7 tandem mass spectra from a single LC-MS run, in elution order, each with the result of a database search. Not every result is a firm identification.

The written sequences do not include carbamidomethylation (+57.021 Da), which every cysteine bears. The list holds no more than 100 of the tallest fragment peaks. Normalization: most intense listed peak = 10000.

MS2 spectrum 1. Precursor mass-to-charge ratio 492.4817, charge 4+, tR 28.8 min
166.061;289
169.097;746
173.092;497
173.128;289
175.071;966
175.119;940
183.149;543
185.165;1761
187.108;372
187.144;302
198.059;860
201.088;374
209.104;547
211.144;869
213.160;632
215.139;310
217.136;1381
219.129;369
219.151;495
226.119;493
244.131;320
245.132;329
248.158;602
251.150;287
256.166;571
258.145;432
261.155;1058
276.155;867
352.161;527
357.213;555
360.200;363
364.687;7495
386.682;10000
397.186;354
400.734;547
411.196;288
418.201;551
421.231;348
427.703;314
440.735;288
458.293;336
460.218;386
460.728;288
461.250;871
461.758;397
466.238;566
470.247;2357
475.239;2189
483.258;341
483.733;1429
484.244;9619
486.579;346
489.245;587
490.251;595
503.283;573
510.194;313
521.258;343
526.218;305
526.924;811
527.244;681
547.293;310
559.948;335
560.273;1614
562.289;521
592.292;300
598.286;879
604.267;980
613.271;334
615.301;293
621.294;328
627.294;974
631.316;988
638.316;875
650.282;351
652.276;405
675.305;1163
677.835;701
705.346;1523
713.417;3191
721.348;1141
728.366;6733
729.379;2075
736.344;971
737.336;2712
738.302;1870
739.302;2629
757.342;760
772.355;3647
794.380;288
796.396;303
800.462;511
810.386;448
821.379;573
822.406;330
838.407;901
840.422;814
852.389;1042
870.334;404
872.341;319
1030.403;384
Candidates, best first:
  SSDVHSSGSSDAHPLLENK | fairly high
What each peak is:
- y2+, 261.155
- y4+, 503.283
- y6+, 713.417
- y6++, 357.213
- y10++, 562.289
- y13++, 677.835
- y14++, 721.348
- y15+++, 526.924
- y16+++, 559.948
- y17+++, 598.286
- y18+++, 627.294
- b2+, 175.071
- b5+, 526.218
- y2-NH3+, 244.131
- b8-H2O+, 739.302
Looks chimeric with: LVPAEDGQR [z=2] - y1+ 175.119, b2+ 213.160, y3+ 360.200, y5+ 604.267, y6+ 675.305, y7+ 772.355

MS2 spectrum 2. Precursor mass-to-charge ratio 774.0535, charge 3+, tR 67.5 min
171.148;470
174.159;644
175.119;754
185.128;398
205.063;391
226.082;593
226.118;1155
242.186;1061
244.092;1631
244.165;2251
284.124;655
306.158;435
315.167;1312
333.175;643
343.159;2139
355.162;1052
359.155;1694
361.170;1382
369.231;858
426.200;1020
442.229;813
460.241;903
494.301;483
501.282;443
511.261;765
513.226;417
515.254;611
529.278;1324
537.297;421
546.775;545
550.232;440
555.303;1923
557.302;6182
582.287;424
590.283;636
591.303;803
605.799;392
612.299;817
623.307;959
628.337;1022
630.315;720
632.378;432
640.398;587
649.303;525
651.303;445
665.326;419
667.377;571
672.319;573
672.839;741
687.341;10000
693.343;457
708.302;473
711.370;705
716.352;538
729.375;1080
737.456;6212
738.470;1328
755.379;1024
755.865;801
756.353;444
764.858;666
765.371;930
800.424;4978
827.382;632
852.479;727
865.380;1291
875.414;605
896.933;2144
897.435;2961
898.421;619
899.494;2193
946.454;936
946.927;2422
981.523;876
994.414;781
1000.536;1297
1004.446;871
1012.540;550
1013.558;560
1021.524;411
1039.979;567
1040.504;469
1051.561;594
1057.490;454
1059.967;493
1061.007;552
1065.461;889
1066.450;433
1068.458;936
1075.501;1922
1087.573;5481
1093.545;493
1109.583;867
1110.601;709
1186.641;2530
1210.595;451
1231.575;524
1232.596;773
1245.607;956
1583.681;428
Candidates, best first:
  LKPQEAPQENGM(+15.99)EDPPVSLPK | fairly high
What each peak is:
- y2+, 244.165
- y6+, 640.398
- y7+, 737.456
- y7++, 369.231
- y8+, 852.479
- y9+, 981.523
- y15++, 827.382
- y19++, 1039.979
- b2+, 242.186
- b6+, 667.377
- b9+, 1021.524
- b9++, 511.261
- b14+, 1583.681

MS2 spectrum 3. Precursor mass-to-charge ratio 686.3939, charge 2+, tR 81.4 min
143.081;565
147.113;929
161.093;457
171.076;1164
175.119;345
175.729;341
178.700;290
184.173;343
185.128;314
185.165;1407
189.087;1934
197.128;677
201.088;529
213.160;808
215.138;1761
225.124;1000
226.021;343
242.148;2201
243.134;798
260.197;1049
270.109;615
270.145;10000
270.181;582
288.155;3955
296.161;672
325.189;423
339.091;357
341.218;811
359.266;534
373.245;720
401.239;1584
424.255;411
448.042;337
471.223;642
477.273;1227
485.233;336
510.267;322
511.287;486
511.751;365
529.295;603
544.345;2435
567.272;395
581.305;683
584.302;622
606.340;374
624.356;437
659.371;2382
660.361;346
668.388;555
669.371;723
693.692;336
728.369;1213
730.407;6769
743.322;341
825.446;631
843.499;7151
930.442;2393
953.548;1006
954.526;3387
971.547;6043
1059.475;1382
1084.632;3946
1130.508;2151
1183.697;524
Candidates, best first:
  STVIQLADGQVLK | high
What each peak is:
- y1+, 147.113
- y2+, 260.197
- y3+, 359.266
- y5+, 544.345
- y6+, 659.371
- y7+, 730.407
- y8+, 843.499
- y9+, 971.547
- y10+, 1084.632
- y11+, 1183.697
- b2+, 189.087
- b3+, 288.155
- b4+, 401.239
- b5+, 529.295
- y9-H2O+, 953.548
- y9-NH3+, 954.526
- y9-H2O++, 477.273
- b2-H2O+, 171.076
- b3-H2O+, 270.145
- b5-H2O+, 511.287
- a2+, 161.093
- a4+, 373.245
- internal-LA, 185.128
- internal-VI-CO, 185.165
- internal-VI, 213.160
- internal-IQ, 242.148
- internal-VIQ, 341.218
Looks chimeric with: ELAESDFASTFR [z=2] - y1+ 175.119, b2+ 243.134, y4+ 510.267, y5+ 581.305, y6+ 728.369, y9+ 1059.475, y10+ 1130.508

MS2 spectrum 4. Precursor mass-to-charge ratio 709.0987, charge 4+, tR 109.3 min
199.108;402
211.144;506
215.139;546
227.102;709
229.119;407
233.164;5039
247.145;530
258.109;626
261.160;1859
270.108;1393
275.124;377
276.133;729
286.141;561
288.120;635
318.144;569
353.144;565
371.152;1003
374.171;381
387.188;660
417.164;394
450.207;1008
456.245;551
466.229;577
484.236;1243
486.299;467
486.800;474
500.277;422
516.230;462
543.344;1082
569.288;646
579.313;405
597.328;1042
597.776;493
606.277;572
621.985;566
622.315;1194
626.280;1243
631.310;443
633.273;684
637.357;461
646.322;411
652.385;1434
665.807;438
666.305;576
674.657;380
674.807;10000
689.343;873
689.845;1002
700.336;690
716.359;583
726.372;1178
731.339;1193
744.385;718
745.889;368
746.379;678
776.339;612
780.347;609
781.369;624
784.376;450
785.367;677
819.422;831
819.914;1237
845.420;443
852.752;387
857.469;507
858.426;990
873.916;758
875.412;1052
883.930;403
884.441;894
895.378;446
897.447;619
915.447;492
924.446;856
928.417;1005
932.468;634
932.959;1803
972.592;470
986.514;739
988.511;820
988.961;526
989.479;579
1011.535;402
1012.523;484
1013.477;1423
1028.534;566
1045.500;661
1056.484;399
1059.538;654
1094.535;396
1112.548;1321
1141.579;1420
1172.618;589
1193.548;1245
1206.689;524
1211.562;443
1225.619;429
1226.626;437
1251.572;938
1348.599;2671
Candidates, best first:
  IFPGDTILETGEVIPPMKDFPDQHH | high
What each peak is:
- y5+, 633.273
- y6+, 780.347
- y7+, 895.378
- y10+, 1251.572
- y10++, 626.280
- y11+, 1348.599
- y11++, 674.807
- y11+++, 450.207
- y12++, 731.339
- y14++, 845.420
- y15++, 873.916
- y16++, 924.446
- y17++, 988.961
- y18++, 1045.500
- y23+++, 858.426
- b2+, 261.160
- b6+, 631.310
- b7+, 744.385
- b8+, 857.469
- b9+, 986.514
- y2-H2O+, 275.124
- y11-H2O++, 665.807
- y11-NH3++, 666.305
- y16-H2O++, 915.447
- b7-H2O+, 726.372
- a2+, 233.164
- internal-IP, 211.144
- internal-TI, 215.139
- internal-EV, 229.119
- internal-PGD, 270.108
- internal-GEV, 286.141
- internal-ETG, 288.120
- internal-PGDT, 371.152
- internal-GDTI, 387.188
- internal-ETGE, 417.164
- internal-PGDTI, 484.236

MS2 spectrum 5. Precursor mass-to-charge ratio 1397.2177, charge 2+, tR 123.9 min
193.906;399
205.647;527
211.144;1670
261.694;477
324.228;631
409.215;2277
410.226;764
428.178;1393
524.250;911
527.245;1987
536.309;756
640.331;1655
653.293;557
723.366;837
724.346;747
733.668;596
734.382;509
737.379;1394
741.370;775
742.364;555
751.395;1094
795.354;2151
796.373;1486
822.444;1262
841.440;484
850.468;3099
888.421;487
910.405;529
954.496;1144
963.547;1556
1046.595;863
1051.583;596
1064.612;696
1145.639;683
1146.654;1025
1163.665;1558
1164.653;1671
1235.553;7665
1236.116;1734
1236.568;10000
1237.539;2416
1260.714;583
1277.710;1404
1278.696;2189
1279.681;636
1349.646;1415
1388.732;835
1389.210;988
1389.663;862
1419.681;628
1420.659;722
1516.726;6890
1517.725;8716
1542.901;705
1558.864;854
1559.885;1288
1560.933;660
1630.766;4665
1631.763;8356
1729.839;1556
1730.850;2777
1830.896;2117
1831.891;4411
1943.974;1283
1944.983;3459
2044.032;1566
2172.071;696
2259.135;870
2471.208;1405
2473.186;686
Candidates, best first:
  LPIPDSQVLTVNPALPVEDAAEDYAR | high
What each peak is:
- y3+, 409.215
- y4+, 524.250
- y5+, 653.293
- y7+, 795.354
- y8+, 910.405
- y11+, 1235.553
- y13+, 1419.681
- y14+, 1516.726
- y15+, 1630.766
- y16+, 1729.839
- y17+, 1830.896
- y18+, 1943.974
- b2+, 211.144
- b3+, 324.228
- b5+, 536.309
- b7+, 751.395
- b8+, 850.468
- b9+, 963.547
- b10+, 1064.612
- b11+, 1163.665
- b12+, 1277.710
- b15+, 1558.864
- b7-NH3+, 734.382
- b10-H2O+, 1046.595
- b11-H2O+, 1145.639
- b11-NH3+, 1146.654
- internal-PDSQ, 428.178
- internal-PDSQV, 527.245
- internal-PDSQVL, 640.331
- y14+ iso1, 1517.725
- y15+ iso1, 1631.763
- y16+ iso1, 1730.850
- y17+ iso1, 1831.891

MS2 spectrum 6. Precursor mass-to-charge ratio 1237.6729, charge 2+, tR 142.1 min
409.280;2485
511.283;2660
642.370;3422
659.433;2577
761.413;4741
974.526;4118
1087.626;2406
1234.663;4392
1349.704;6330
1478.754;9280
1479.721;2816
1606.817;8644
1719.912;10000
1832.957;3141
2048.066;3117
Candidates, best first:
  IISLSQLLQEDFLNVADLSSLR | fairly high
What each peak is:
- y7+, 761.413
- y9+, 974.526
- y10+, 1087.626
- y11+, 1234.663
- y12+, 1349.704
- y13+, 1478.754
- y14+, 1606.817
- y15+, 1719.912
- y16+, 1832.957
- y18+, 2048.066
- b6+, 642.370
- b4-H2O+, 409.280

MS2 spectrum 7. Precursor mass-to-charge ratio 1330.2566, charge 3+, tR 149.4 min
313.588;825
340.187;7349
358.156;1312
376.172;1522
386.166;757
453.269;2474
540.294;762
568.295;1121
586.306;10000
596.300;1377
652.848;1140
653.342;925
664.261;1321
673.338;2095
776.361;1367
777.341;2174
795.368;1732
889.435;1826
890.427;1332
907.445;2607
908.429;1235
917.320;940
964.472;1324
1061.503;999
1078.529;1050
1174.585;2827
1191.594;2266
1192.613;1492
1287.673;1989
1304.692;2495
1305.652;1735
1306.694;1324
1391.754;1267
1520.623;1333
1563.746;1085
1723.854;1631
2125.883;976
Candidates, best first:
  QTSSYGGLLGNLLSSLMGSSEQEEGEESQDDSSPIELD | low
What each peak is:
- y3+, 376.172
- y5+, 586.306
- y6+, 673.338
- y14+, 1520.623
- b9+, 907.445
- b10+, 964.472
- b11+, 1078.529
- b12+, 1191.594
- b13+, 1304.692
- y3-H2O+, 358.156
- y5-H2O+, 568.295
- b4-H2O+, 386.166
- b7-NH3+, 664.261
- b8-H2O+, 776.361
- b8-NH3+, 777.341
- b9-H2O+, 889.435
- b9-NH3+, 890.427
- b11-NH3+, 1061.503
- b12-NH3+, 1174.585
- b13-NH3+, 1287.673
- internal-PIE, 340.187
- internal-PIEL, 453.269

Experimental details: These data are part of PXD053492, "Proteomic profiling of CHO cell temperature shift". The specimen is from Cricetulus griseus. Proteins were digested with trypsin. Peptides were fragmented with HCD and the spectra were recorded on Orbitrap Eclipse.